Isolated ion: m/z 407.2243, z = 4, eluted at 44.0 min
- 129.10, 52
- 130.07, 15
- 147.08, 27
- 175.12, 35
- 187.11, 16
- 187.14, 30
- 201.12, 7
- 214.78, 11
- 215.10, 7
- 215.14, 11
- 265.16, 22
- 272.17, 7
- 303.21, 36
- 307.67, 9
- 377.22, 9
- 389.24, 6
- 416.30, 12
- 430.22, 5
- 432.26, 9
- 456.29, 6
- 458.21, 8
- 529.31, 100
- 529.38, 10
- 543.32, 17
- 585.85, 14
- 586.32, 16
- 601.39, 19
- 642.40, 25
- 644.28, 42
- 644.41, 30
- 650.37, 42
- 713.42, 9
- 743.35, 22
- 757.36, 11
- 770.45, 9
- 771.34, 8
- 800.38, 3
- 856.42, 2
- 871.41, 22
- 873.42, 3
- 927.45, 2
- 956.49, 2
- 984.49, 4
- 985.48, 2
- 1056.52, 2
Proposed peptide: LDRWADVQLPEKR - 0.99
Modified residues: none
Mass error: -0.3 ppm
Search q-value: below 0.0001
Observed mass: 1624.868 Da
Residues the ladder does not order: L1-D6
Marked peaks:
175.12 → y1
201.12 → a2
265.16 → y4++
303.21 → y2
377.22 → y6-NH3++
432.26 → y3
529.31 → y4
642.40 → y5
757.36 → b6
770.45 → y6
856.42 → b7
956.49 → a8
984.49 → b8

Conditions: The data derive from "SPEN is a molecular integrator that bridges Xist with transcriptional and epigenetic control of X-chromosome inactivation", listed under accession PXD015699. Sampled organism(s): Mus musculus. Sample conditions: material: nuclear extract; extract: GFP-trap immunoprecipitate. Digestion protease: trypsin. MS2 spectra: HCD, acquired on Q Exactive HF-X.